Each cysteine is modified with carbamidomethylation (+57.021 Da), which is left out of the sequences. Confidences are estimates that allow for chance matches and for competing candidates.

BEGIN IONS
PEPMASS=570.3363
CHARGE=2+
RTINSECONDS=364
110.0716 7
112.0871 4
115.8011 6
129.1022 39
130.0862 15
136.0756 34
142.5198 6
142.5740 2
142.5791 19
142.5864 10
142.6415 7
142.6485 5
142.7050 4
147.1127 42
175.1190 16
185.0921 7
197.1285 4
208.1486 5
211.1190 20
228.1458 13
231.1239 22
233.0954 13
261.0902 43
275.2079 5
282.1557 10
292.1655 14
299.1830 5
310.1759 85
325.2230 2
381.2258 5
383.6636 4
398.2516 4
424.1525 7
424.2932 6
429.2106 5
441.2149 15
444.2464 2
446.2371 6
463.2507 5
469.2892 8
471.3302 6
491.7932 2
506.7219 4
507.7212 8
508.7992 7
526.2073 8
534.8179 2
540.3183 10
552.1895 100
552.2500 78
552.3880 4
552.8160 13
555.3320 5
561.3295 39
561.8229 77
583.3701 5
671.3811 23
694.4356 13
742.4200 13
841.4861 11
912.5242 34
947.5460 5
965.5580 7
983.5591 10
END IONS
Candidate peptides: {"ARAVAPKPSSR": "high"}
Formula: C48H86N18O14
Calculated monoisotopic mass: 1138.6571 Da
Error: +0.8 ppm
Stretches of unproven order: P6-K7, P8-S10
Matched peaks: {"y1": 175.12, "y4": 446.24, "y6": 671.38, "y7": 742.42, "y8": 841.49, "y9": 912.52, "y10²⁺": 534.82, "b2": 228.15, "b3": 299.18, "b4": 398.25, "b5": 469.29, "b7": 694.44, "b10": 965.56, "y4-NH3": 429.21, "b2-NH3": 211.12, "b3-NH3": 282.16, "b4-NH3": 381.23, "b10-H2O": 947.55, "precursor-H2O²⁺": 561.33, "precursor-NH3²⁺": 561.82, "imm(R-NH3)": 112.09}

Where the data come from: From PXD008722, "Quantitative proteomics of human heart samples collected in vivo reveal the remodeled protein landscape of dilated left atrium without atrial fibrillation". Origin (species): Homo sapiens. Sample conditions: material: right atrium biopsy; clinical group: mitral valve regurgitation; fraction: 5. The proteins were cleaved with trypsin. Acquisition: HCD on Q Exactive.